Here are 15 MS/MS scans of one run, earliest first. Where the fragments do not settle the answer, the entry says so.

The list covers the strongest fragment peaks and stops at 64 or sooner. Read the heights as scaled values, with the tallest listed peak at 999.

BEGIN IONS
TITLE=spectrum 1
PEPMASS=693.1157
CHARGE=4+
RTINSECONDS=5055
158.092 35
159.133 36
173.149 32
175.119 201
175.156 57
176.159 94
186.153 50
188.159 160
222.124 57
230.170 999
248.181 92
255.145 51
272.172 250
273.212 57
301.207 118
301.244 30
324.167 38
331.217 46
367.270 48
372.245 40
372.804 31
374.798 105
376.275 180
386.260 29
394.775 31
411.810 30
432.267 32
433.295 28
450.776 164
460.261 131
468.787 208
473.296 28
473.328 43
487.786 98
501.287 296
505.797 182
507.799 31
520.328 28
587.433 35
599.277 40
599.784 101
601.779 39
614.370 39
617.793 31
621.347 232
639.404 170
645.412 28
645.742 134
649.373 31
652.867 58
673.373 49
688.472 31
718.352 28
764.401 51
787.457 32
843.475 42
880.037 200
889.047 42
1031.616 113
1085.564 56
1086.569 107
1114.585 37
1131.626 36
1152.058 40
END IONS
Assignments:
| m/z | ion |
|---|---|
| 376.275 | y1 +K(+229.16) |
| 433.295 | y2 +G |
| 520.328 | y3 +S |
| 649.373 | y4 +E |
| 764.401 | y5 +D |
| 301.207 | b1 +(+229.16)-A |
| 372.245 | b2 +A |
| 501.287 | b3 +E |
| 614.370 | b4 +I |
| 273.212 | a1 |
| 473.296 | a3 |
| 230.170 | intact tag |
Best candidate: (+229.16)-AAEIST(+79.97)PERTDAPK(+229.16)DESGK(+229.16) - weak; or (+229.16)-AAEIS(+79.97)TPERTDAPK(+229.16)DESGK(+229.16) - very weak; or (+229.16)-AAEISTPERT(+79.97)DAPK(+229.16)DESGK(+229.16) - very weak
Localization is not certain.

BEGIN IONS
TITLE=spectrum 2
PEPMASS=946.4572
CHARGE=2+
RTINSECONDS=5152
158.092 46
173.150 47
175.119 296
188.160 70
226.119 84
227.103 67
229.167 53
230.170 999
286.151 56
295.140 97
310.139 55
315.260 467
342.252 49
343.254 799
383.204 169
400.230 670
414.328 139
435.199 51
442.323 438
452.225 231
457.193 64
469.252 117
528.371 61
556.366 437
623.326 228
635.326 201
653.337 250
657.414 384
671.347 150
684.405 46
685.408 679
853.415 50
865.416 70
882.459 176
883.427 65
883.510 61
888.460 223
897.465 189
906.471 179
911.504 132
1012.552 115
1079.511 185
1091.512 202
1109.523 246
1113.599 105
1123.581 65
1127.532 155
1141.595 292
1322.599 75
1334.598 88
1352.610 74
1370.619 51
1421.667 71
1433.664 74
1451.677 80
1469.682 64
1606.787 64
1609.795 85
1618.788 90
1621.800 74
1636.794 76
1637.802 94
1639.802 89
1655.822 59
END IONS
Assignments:
| m/z | ion |
|---|---|
| 175.119 | y1 +R |
| 400.230 | y3 +PQ |
| 343.254 | b1 +(+229.16)-L |
| 442.323 | b2 +V |
| 556.366 | b3 +N |
| 685.408 | b4 +E |
| 911.504 | b6 +PE |
| 1012.552 | b7 +T |
| 1141.595 | b8 +E |
| 158.092 | y1-NH3 |
| 286.151 | y2-NH3 |
| 383.204 | y3-NH3 |
| 469.252 | y4-H3PO4 |
| 653.337 | y6-H3PO4 |
| 883.427 | y8-H3PO4 |
| 1109.523 | y10-H3PO4 |
| 1352.610 | y12-H3PO4 |
| 1451.677 | y13-H3PO4 |
| 1123.581 | b8-H2O |
| 315.260 | a1 |
| 414.328 | a2 |
| 528.371 | a3 |
| 657.414 | a4 |
| 883.510 | a6 |
| 1113.599 | a8 |
| 897.465 | precursor-H3PO4^2 |
| 226.119 | internal-PQ |
| 227.103 | internal-EP |
| 457.193 | internal-EPET |
| 230.170 | intact tag |
Best candidate: (+229.16)-LVNEPETEPSS(+79.97)PQR - strong

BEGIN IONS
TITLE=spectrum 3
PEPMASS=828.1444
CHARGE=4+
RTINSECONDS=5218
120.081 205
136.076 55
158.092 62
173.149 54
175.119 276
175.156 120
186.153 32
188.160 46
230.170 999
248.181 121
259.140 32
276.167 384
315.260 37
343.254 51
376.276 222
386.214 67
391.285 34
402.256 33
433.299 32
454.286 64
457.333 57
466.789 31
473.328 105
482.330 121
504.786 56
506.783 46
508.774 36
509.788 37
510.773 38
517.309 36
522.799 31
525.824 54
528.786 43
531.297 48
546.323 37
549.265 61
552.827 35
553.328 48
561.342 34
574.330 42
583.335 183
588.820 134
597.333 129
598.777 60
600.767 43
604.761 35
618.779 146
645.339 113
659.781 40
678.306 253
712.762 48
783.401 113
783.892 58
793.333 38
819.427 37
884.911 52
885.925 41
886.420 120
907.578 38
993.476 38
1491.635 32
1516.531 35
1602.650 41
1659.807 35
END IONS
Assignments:
| m/z | ion |
|---|---|
| 175.119 | y1 +R |
| 276.167 | y2 +T |
| 549.265 | y5 +SGE |
| 678.306 | y6 +E |
| 793.333 | y7 +D |
| 885.925 | y14^2 |
| 343.254 | b1 +(+229.16)-I |
| 158.092 | y1-NH3 |
| 259.140 | y2-NH3 |
| 482.330 | b2-NH3 |
| 597.333 | b9-H3PO4^2 |
| 315.260 | a1 |
| 120.081 | immonium F |
| 230.170 | intact tag |
Best candidate: (+229.16)-IRPAGS(+79.97)REDM(+15.99)TFGAEESK(+229.16)DESGETR - strong

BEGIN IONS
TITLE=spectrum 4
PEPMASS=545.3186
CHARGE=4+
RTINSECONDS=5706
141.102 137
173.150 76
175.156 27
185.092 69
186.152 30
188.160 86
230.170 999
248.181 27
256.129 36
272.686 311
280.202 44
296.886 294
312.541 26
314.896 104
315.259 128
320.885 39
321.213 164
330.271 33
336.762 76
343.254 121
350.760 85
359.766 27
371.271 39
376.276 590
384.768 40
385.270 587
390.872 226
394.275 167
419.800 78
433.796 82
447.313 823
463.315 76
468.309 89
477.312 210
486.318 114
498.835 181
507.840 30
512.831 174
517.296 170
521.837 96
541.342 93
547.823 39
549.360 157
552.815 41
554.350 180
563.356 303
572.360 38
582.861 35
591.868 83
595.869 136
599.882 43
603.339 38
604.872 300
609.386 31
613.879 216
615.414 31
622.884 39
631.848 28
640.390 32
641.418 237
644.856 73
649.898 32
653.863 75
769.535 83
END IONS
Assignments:
| m/z | ion |
|---|---|
| 376.276 | y1 +K(+229.16) |
| 447.313 | y2 +A |
| 272.686 | y3^2 +P |
| 641.418 | y4 +P |
| 321.213 | y4^2 |
| 343.254 | b1 +(+229.16)-I |
| 350.760 | b2^2 +K(+229.16) |
| 769.535 | b3-H3PO4 |
| 385.270 | b3-H3PO4^2 |
| 433.796 | b4-H3PO4^2 |
| 477.312 | b5-H3PO4^2 |
| 517.296 | b5-H2O^2 |
| 512.831 | b6-H3PO4^2 |
| 552.815 | b6-H2O^2 |
| 563.356 | b7-H3PO4^2 |
| 603.339 | b7-H2O^2 |
| 613.879 | b8-H3PO4^2 |
| 653.863 | b8-H2O^2 |
| 315.259 | a1 |
| 185.092 | internal-PS |
| 256.129 | internal-PSA |
| 230.170 | intact tag |
Best candidate: (+229.16)-IK(+229.16)S(+79.97)PSATTAAAPPAK(+229.16) - strong

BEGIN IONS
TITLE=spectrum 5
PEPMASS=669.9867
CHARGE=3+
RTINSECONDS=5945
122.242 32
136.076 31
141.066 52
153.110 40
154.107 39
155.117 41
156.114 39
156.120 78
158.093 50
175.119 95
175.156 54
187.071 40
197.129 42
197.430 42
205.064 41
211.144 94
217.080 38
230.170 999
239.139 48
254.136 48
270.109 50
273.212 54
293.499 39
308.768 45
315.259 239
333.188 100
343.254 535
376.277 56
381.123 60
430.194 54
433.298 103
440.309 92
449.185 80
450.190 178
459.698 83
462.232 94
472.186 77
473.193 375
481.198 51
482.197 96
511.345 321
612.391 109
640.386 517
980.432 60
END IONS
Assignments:
| m/z | ion |
|---|---|
| 175.119 | y1 +R |
| 333.188 | y3 +GT |
| 462.232 | y4 +E |
| 343.254 | b1 +(+229.16)-L |
| 440.309 | b2 +P |
| 511.345 | b3 +A |
| 640.386 | b4 +E |
| 158.093 | y1-NH3 |
| 315.259 | a1 |
| 612.391 | a4 |
| 230.170 | intact tag |
Best candidate: (+229.16)-LPAEIM(+15.99)GEDSEEEGTR - strong

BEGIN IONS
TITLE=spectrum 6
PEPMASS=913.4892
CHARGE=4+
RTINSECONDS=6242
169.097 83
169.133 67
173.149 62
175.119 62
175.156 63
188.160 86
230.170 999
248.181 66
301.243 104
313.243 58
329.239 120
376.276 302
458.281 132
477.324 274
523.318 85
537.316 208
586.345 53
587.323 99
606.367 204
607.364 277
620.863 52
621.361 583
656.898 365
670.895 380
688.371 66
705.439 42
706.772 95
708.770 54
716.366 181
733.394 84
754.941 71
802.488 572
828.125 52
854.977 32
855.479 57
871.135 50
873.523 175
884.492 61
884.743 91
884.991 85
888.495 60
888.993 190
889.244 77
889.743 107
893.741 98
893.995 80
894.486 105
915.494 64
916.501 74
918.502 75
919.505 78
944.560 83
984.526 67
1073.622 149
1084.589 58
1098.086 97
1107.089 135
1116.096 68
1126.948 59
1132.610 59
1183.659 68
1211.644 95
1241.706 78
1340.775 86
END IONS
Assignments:
| m/z | ion |
|---|---|
| 376.276 | y1 +K(+229.16) |
| 477.324 | y2 +T |
| 606.367 | y3 +E |
| 705.439 | y4 +V |
| 802.488 | y5 +P |
| 873.523 | y6 +A |
| 944.560 | y7 +A |
| 329.239 | b1 +(+229.16)-V |
| 458.281 | b2 +E |
| 587.323 | b3 +E |
| 716.366 | b4 +E |
| 1073.622 | b5 +K(+229.16) |
| 537.316 | b5^2 |
| 1241.706 | b7 +PA |
| 621.361 | b7^2 |
| 1340.775 | b8 +V |
| 670.895 | b8^2 |
| 754.941 | b10^2 +PA |
| 854.977 | b12^2 +AE |
| 919.505 | b13^2 +E |
| 1107.089 | y17-H3PO4^2 |
| 301.243 | a1 |
| 688.371 | a4 |
| 888.993 | precursor-H3PO4^4 |
| 169.097 | internal-PA |
| 230.170 | intact tag |
| 855.479 | b12^2+i |
| 889.244 | precursor-H3PO4^4+i |
Best candidate: (+229.16)-VEEEK(+229.16)PAVPAAEEEK(+229.16)SS(+79.97)EAAPVETK(+229.16) - weak; or (+229.16)-VEEEK(+229.16)PAVPAAEEEK(+229.16)S(+79.97)SEAAPVETK(+229.16) - weak
Localization is not certain.

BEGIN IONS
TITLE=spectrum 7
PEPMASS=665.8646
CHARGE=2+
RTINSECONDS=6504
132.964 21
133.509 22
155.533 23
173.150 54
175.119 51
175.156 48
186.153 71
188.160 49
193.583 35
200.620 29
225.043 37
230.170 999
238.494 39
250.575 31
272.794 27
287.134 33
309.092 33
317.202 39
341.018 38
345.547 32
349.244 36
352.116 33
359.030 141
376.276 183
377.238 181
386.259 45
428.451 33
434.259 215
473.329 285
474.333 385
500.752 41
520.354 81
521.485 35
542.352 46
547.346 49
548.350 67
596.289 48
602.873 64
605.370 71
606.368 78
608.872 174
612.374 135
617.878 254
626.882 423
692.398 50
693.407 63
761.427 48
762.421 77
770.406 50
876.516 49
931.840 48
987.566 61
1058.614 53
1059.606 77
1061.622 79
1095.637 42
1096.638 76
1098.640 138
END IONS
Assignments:
| m/z | ion |
|---|---|
| 376.276 | y1 +K(+229.16) |
| 473.329 | y2 +P |
| 377.238 | b1 +(+229.16)-F |
| 434.259 | b2 +G |
| 547.346 | b3 +L |
| 542.352 | y3-H3PO4 |
| 349.244 | a1 |
| 230.170 | intact tag |
Best candidate: (+229.16)-FGLGSS(+79.97)PK(+229.16) - moderate; or (+229.16)-FGLGS(+79.97)SPK(+229.16) - very weak
Localization is not certain.

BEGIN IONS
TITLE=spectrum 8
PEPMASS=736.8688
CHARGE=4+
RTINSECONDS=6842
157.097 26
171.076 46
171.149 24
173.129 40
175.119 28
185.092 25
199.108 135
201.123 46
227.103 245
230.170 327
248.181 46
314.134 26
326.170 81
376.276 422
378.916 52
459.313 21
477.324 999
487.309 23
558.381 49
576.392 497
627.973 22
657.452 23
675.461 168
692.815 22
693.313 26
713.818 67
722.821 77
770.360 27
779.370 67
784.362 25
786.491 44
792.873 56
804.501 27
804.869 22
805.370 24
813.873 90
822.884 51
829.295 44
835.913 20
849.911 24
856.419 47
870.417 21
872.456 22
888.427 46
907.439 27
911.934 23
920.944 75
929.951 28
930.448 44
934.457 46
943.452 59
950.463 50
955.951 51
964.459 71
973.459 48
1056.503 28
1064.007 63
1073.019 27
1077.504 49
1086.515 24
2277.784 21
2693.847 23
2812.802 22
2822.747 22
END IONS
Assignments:
| m/z | ion |
|---|---|
| 376.276 | y1 +K(+229.16) |
| 477.324 | y2 +T |
| 576.392 | y3 +V |
| 675.461 | y4 +V |
| 804.501 | y5 +E |
| 459.313 | y2-H2O |
| 558.381 | y3-H2O |
| 657.452 | y4-H2O |
| 786.491 | y5-H2O |
| 829.295 | b7-H3PO4 |
| 722.821 | b10-H3PO4^2 |
| 779.370 | b11-H3PO4^2 |
| 822.884 | b12-H3PO4^2 |
| 929.951 | b14-H3PO4^2 |
| 973.459 | b15-H3PO4^2 |
| 1086.515 | b17-H3PO4^2 |
| 157.097 | internal-SP-CO |
| 173.129 | internal-LS-CO |
| 185.092 | internal-SP |
| 199.108 | internal-PE-CO |
| 201.123 | internal-LS |
| 227.103 | internal-PE |
| 314.134 | internal-SPE |
| 326.170 | internal-PEV |
| 487.309 | internal-EK(+229.16) |
| 230.170 | intact tag |
| 930.448 | b14-H3PO4^2+i |
Best candidate: (+42.01)-SS(+79.97)DDERDEK(+229.16)ELSLTSPEVVTK(+229.16) - weak; or (+42.01)-S(+79.97)SDDERDEK(+229.16)ELSLTSPEVVTK(+229.16) - weak
Localization is not certain.

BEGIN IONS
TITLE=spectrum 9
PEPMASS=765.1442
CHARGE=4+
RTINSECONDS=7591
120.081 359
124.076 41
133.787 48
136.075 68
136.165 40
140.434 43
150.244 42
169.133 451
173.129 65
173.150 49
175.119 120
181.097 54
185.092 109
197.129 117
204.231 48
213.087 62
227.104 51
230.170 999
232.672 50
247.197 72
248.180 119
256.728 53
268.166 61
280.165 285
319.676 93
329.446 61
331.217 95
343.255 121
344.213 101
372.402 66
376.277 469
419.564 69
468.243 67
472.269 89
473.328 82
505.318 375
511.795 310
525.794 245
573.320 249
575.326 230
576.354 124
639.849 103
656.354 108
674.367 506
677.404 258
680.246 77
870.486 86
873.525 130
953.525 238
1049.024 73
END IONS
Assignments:
| m/z | ion |
|---|---|
| 376.277 | y1 +K(+229.16) |
| 505.318 | y2 +E |
| 576.354 | y3 +A |
| 677.404 | y4 +T |
| 873.525 | y6 +PV |
| 344.213 | b1 +(+229.16)-N |
| 472.269 | b2 +Q |
| 573.320 | b3 +T |
| 674.367 | b4 +T |
| 870.486 | b6 +PV |
| 280.165 | y3-NH3^2 |
| 656.354 | b4-H2O |
| 953.525 | b7-H3PO4 |
| 169.133 | internal-PV-CO |
| 197.129 | internal-PV |
| 468.243 | internal-PVEAA |
| 120.081 | immonium F |
| 230.170 | intact tag |
Best candidate: (+229.16)-NQTTPVT(+79.97)PVEAAFSTETTPVTAEK(+229.16) - strong

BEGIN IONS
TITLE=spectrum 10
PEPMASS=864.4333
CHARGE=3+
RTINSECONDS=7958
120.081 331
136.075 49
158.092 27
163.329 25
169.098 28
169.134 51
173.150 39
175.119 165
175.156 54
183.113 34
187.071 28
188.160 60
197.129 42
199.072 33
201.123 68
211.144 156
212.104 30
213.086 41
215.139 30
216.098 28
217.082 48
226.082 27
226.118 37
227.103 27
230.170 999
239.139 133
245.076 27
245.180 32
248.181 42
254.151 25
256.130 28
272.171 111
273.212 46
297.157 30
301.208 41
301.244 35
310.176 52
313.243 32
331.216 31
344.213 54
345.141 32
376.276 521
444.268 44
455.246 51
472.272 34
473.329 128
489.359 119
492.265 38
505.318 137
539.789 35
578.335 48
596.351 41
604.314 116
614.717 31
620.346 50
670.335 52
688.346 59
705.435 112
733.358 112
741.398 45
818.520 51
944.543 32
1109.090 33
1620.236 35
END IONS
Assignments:
| m/z | ion |
|---|---|
| 376.276 | y1 +K(+229.16) |
| 489.359 | y2 +L |
| 705.435 | y4 +TD |
| 818.520 | y5 +I |
| 301.208 | b1 +(+229.16)-A |
| 604.314 | b4 +SSE |
| 733.358 | b5 +E |
| 344.213 | y4-H2O^2 |
| 273.212 | a1 |
| 345.141 | internal-TNE |
| 230.170 | intact tag |
Best candidate: (+229.16)-ASSEET(+79.97)SSIDTNELITDLK(+229.16) - very weak; or (+229.16)-ASSEETS(+79.97)SIDTNELITDLK(+229.16) - very weak; or (+229.16)-ASSEETSS(+79.97)IDTNELITDLK(+229.16) - very weak; or (+229.16)-ASSEETSSIDT(+79.97)NELITDLK(+229.16) - very weak
Localization is not certain.

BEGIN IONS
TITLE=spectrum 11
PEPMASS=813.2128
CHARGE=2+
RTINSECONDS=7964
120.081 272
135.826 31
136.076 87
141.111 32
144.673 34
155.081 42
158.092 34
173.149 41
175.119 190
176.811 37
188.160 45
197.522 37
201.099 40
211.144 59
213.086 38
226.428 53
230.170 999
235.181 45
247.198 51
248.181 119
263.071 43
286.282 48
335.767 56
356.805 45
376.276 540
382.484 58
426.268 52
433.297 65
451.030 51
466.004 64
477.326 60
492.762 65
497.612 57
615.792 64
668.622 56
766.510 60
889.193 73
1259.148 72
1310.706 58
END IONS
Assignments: nothing assigned
Best candidate: no reliable match

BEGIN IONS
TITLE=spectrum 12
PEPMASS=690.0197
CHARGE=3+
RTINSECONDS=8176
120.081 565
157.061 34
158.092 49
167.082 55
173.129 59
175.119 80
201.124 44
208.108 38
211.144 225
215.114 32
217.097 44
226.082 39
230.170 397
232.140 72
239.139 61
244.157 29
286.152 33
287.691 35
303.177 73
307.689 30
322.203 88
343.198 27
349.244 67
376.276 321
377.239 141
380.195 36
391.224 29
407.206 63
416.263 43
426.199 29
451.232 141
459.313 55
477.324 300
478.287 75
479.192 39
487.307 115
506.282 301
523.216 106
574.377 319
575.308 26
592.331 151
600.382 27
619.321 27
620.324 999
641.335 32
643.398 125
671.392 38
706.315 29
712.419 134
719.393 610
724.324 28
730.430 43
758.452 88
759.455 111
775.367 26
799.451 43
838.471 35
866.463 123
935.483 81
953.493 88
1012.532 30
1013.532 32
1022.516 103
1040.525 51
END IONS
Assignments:
| m/z | ion |
|---|---|
| 376.276 | y1 +K(+229.16) |
| 477.324 | y2 +T |
| 574.377 | y3 +P |
| 287.691 | y3^2 |
| 377.239 | b1 +(+229.16)-F |
| 506.282 | b2 +E |
| 620.324 | b3 +N |
| 719.393 | b4 +V |
| 866.463 | b5 +F |
| 953.493 | b6 +S |
| 1040.525 | b7 +S |
| 459.313 | y2-H2O |
| 643.398 | y4-H3PO4 |
| 322.203 | y4-H3PO4^2 |
| 730.430 | y5-H3PO4 |
| 935.483 | b6-H2O |
| 1022.516 | b7-H2O |
| 349.244 | a1 |
| 478.287 | a2 |
| 592.331 | a3 |
| 838.471 | a5 |
| 1012.532 | a7 |
| 173.129 | internal-SI-CO |
| 201.124 | internal-SI |
| 120.081 | immonium F |
| 230.170 | intact tag |
| 1013.532 | a7+i |
Best candidate: (+229.16)-FENVFSSISSS(+79.97)PTK(+229.16) - very strong

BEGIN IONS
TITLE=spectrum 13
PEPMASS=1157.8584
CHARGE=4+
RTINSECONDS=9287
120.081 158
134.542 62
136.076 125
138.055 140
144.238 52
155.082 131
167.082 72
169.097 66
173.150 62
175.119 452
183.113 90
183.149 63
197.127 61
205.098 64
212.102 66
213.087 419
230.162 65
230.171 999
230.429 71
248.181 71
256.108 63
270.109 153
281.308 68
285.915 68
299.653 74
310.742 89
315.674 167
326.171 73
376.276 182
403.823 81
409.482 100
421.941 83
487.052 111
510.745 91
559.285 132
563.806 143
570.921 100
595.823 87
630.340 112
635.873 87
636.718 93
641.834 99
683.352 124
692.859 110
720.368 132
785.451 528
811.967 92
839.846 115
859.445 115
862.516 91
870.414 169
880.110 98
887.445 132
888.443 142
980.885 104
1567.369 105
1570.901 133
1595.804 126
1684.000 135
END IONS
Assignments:
| m/z | ion |
|---|---|
| 175.119 | y1 +R |
| 559.285 | y5 |
| 785.451 | y7 +LL |
| 630.340 | b3 +(+229.16)-RED |
| 315.674 | b3^2 |
| 887.445 | b5 +QE |
| 641.834 | b9^2 |
| 870.414 | b5-NH3 |
| 683.352 | b10-H3PO4^2 |
| 859.445 | a5 |
| 326.171 | internal-PDL |
| 230.171 | intact tag |
| 888.443 | b5+i |
Best candidate: (+229.16)-REDQEPGLQT(+79.97)PDLILSEVEDEK(+229.16)PK(+229.16)DVDLLPASER - weak; or (+229.16)-REDQEPGLQTPDLILS(+79.97)EVEDEK(+229.16)PK(+229.16)DVDLLPASER - very weak
Localization is not certain.

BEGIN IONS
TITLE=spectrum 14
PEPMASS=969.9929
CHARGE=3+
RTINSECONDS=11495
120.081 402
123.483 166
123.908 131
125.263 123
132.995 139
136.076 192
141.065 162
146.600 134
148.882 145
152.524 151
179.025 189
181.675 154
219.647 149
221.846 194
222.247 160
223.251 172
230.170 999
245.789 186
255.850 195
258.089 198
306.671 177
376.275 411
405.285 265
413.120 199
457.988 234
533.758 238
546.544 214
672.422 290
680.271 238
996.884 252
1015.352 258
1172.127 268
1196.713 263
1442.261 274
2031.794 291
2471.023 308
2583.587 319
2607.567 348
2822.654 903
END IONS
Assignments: nothing assigned
Best candidate: no reliable match

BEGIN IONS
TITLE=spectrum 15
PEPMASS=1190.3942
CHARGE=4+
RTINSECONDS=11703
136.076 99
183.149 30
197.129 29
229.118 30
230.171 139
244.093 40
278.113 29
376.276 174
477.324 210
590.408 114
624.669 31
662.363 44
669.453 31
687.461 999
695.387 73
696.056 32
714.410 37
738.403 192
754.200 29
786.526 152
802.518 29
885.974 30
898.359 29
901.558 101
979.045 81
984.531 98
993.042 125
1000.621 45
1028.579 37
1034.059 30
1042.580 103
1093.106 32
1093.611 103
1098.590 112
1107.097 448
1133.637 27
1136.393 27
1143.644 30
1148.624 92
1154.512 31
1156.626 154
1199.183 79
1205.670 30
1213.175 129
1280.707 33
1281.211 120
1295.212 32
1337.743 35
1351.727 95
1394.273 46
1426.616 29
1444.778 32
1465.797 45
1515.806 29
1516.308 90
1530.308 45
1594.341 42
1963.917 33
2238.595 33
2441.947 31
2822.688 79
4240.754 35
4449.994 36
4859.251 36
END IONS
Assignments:
| m/z | ion |
|---|---|
| 376.276 | y1 +K(+229.16) |
| 477.324 | y2 +T |
| 590.408 | y3 +L |
| 687.461 | y4 +P |
| 786.526 | y5 +V |
| 901.558 | y6 +D |
| 1000.621 | y7 +V |
| 714.410 | b4 |
| 885.974 | b14^2 |
| 624.669 | b15^3 +T |
| 993.042 | b16^2 +L |
| 662.363 | b16^3 |
| 1042.580 | b17^2 +V |
| 695.387 | b17^3 |
| 1107.097 | b18^2 +E |
| 738.403 | b18^3 |
| 1156.626 | b19^2 +V |
| 1213.175 | b20^2 +L |
| 1351.727 | b22^2 +YN |
| 669.453 | y4-H2O |
| 1594.341 | y26-NH3^2 |
| 984.531 | b16-NH3^2 |
| 1034.059 | b17-NH3^2 |
| 1098.590 | b18-NH3^2 |
| 197.129 | internal-VP |
| 229.118 | internal-VE |
| 244.093 | internal-NE |
| 278.113 | internal-YN |
| 136.076 | immonium Y |
| 230.171 | intact tag |
Best candidate: (+229.16)-RAQEAVVNGRPFSETLVEVLYNINEQLQTDDVDVPLTK(+229.16) - strong

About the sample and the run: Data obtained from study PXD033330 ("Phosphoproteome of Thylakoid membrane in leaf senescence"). Sample source (organism): Arabidopsis thaliana. Thylakoid membrane proteins digested, TMT 6-plex labelled, mid-pH RPLC fractionated (24 concatenated fractions, 12 combined for Fe3+-NTA IMAC phosphopeptide enrichment); nanoLC (100 cm C18, 240 min gradient) Q Exactive HCD data-dependent acquisition. Conditions of this sample: material: leaf thylakoid membrane; extract: phosphopeptides (Fe3+-NTA IMAC enrichment); fraction: 03. Digestion of the proteins employed trypsin. The instrument was Q Exactive.